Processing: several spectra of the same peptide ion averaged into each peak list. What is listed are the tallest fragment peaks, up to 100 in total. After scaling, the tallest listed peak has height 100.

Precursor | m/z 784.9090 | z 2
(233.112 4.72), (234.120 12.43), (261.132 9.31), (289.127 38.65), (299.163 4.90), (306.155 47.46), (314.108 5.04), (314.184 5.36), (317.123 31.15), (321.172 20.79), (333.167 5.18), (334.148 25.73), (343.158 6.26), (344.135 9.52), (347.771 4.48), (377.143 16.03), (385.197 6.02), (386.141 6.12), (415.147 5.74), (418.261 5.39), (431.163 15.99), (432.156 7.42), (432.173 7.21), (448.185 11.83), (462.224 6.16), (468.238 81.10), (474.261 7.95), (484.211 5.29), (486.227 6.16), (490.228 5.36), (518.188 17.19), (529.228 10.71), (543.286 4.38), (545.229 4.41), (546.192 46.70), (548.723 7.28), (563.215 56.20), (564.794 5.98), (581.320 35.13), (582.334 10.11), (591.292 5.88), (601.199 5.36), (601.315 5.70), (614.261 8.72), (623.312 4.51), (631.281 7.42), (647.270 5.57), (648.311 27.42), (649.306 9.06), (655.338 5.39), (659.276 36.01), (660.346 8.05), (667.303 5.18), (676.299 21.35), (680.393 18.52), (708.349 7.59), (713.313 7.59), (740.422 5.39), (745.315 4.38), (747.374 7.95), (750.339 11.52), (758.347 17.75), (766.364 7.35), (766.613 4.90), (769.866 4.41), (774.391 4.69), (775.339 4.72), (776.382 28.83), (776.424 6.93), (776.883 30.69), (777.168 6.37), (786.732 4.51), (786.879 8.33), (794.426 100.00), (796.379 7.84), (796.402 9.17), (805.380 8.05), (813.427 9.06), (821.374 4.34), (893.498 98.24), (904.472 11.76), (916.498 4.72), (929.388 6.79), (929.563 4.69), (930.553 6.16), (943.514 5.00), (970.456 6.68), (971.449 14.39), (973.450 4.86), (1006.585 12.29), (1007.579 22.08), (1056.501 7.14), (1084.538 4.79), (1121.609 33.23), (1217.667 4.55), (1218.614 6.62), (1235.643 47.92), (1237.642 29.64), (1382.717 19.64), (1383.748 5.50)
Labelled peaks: 306.16 = a2, 321.17 = y3, 334.15 = b2, 343.16 = internal NDI, 377.14 = internal FND, 431.16 = b3-NH3, 432.17 = b3-NH3+i, 448.19 = b3, 468.24 = y4, 474.26 = internal NVIF, 490.23 = internal FNDI, 546.19 = b4-NH3, 563.22 = b4, 581.32 = y5, 648.31 = a5, 649.31 = a5+i, 659.28 = b5-NH3, 676.30 = b5, 680.39 = y6, 758.35 = b6-NH3, 776.38 = precursor-NH3^2, 776.42 = y7-H2O, 776.88 = precursor-NH3^2+i, 794.43 = y7, 893.50 = y8, 970.46 = b8-H2O, 971.45 = b8-NH3, 1006.59 = y9, 1084.54 = b9-NH3, 1121.61 = y10, 1218.61 = y11-NH3, 1235.64 = y11, 1382.72 = y12
Proposed peptides:
1) WFNDIVNVIFSSK (0.99)
Modifications: none
Monoisotopic mass: 1567.8035 Da
Backbone bonds with an ion: 10 of 12
Residues whose order the peaks leave open: S11-K13

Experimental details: Sample from Zea mays. The experiment used CID for fragmentation.